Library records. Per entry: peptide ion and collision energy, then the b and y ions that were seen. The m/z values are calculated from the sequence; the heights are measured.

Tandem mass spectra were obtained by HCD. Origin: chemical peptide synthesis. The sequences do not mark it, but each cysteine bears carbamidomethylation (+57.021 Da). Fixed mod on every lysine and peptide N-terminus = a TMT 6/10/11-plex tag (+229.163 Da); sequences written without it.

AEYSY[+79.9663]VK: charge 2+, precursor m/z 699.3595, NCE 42
301.207 54 b1+
376.276 100 y1+
430.250 82 b2+
475.344 33 y2+
593.313 40 b3+
680.345 42 b4+
718.374 12 y3+
805.406 18 y4+
923.375 19 b5+
968.469 13 y5+
1022.443 14 b6+
1097.512 5 y6+

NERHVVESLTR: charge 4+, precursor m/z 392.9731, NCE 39
175.119 25 y1+
256.143 8 b4+++
276.167 36 y2+
315.182 38 b3++
344.213 3 b1+
383.712 100 b4++
389.251 16 y3+
433.246 51 b5++
473.256 7 b2+
476.283 34 y4+
482.780 12 b6++
547.301 10 b7++
590.817 1 b8++
605.325 24 y5+
613.336 1 y10++
629.357 19 b3+
704.394 2 y6+
766.416 3 b4+

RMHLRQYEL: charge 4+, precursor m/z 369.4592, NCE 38
132.102 42 y1+
193.639 26 b1++
259.160 6 b2++
308.523 100 b5+++
327.689 40 b3++
351.210 47 b6+++
384.231 16 b4++
386.271 6 b1+
405.564 7 b7+++
448.578 8 b8+++
462.282 56 b5++
517.312 13 b2+
526.311 10 b6++

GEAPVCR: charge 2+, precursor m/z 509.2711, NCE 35
175.119 94 y1+
287.192 7 b1+
335.150 5 y2+
416.234 40 b2+
487.271 100 b3+
531.271 18 y4+
584.324 23 b4+
602.308 49 y5+
683.393 80 b5+
731.350 9 y6+
843.423 23 b6+

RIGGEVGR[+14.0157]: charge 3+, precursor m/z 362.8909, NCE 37
173.116 6 y3++
189.135 85 y1+
193.639 32 b1++
246.156 90 y2+
307.203 5 b4++
345.224 100 y3+
371.724 64 b5++
386.271 11 b1+
421.258 8 b6++
449.769 11 b7++
474.267 23 y4+
531.289 31 y5+
588.310 67 y6+
701.394 32 y7+
742.441 6 b5+

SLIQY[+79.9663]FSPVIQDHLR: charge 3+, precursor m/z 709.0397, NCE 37
175.119 22 y1+
288.203 6 y2+
317.202 12 b1+
391.219 8 y6++
425.262 53 y3+
430.286 53 b2+
440.754 5 y7++
489.280 26 y8++
532.796 7 y9++
540.289 21 y4+
543.370 80 b3+
668.347 45 y5+
671.429 100 b4+
781.432 69 y6+
880.500 20 y7+
914.459 43 b5+
977.553 68 y8+
1061.527 15 b6+
1064.585 34 y9+
1148.559 13 b7+
1211.653 7 y10+

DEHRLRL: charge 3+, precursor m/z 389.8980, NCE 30
132.102 1 y1+
279.198 1 y4++
288.203 2 y2+
306.153 2 b3++
345.197 35 b1+
347.727 100 y5++
401.287 5 y3+
412.248 24 y6++
440.746 2 b5++
474.240 43 b2+